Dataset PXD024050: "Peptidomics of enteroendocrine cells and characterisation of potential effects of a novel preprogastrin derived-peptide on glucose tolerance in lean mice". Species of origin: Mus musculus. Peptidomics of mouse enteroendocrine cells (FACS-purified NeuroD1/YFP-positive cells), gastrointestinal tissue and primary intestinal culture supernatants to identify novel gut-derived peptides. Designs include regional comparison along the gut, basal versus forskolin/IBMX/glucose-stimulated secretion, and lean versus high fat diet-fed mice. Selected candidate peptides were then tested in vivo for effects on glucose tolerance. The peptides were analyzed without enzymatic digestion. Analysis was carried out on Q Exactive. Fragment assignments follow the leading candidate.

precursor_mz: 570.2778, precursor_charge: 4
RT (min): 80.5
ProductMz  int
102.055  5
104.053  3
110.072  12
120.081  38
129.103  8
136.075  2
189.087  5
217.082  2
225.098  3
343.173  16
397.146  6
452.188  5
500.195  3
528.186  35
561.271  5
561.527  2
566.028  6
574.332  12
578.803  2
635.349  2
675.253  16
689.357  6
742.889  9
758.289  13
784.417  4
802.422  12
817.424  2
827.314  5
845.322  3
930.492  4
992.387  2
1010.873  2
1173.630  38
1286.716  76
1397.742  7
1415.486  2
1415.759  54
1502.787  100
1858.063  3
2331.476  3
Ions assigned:
Imm-E: 102.055
Imm-M: 104.053
Imm-H: 110.072
Imm-F: 120.081
internal-TS: 189.087
internal-SE: 217.082
b2: 225.098
b4: 397.146
a5: 500.195
b5: 528.186
y5: 574.332
y10-NH3++: 578.803
y11-NH3++: 635.349
b6: 675.253
y6: 689.357
y13-H2O++: 742.889
b7-H2O: 758.289
y14++: 802.422
y7: 817.424
b8-H2O: 845.322
y8: 930.492
b9: 992.387
y10: 1173.630
y11: 1286.716
y12-H2O: 1397.742
y12: 1415.759
y13: 1502.787
Top candidate: HSDGMFTSELSRLQDSARLQ
Probability: 99%
Precursor error: +0.6 ppm
Intensity explained: 88%
Bond coverage: 12 of 19
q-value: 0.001
Protein match: Secretin (Sct, Q08535)
Measured neutral mass: 2277.082 Da
Order taken from the database: H1-S2, D3-G4, S11-R12, S16-Q20